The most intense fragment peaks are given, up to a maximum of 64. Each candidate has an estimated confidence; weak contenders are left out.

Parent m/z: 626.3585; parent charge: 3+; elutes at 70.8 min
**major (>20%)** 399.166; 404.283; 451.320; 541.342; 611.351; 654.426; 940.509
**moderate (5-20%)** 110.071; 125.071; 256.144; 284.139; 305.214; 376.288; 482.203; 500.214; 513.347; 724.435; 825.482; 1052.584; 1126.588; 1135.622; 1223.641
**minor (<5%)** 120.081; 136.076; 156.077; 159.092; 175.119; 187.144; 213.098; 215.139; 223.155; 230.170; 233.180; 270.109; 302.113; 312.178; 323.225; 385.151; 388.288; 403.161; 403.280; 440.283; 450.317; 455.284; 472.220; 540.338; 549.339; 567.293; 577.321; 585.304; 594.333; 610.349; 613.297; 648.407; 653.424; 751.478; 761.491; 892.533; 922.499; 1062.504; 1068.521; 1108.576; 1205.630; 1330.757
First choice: [+304.2071]-VHIPWDTLC[+57.0215]K[+304.2071] (prob. 99%)
Molecular formula: C74[13C]14H139N17[15N]4O21S
Calculated mass: 1876.0526 Da
Error: +0.6 ppm
Bonds covered: 9 of 9
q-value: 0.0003
Order not fixed by the main ion series: none
Fragment matches: 110.07 immonium H; 159.09 immonium W; 187.14 internal TL-CO; 215.14 internal TL; 256.14 internal PW-CO; 284.14 internal PW; 302.11 internal WD; 305.21 tag ion; 376.29 a1; 385.15 internal WDT-H2O; 399.17 internal PWD; 403.16 internal WDT; 404.28 b1; 451.32 y1; 500.21 internal PWDT; 513.35 a2; 541.34 b2; 577.32 b7++; 611.35 y2; 613.30 internal PWDTL; 654.43 b3; 724.44 y3; 751.48 b4; 825.48 y4; 922.50 y5-H2O; 940.51 y5; 1052.58 b6; 1108.58 y6-H2O; 1126.59 y6; 1135.62 b7-H2O; 1205.63 y7-H2O; 1223.64 y7

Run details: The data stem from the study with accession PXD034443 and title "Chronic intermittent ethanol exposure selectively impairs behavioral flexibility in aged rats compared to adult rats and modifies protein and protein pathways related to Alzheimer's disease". organism=Rattus norvegicus. The sample: material: hippocampus; time: young adult (8 weeks old at start); tmt mix: ethanol gavage and water gavage rats; fraction: 15. Enzyme: trypsin. These spectra were measured on Q Exactive HF.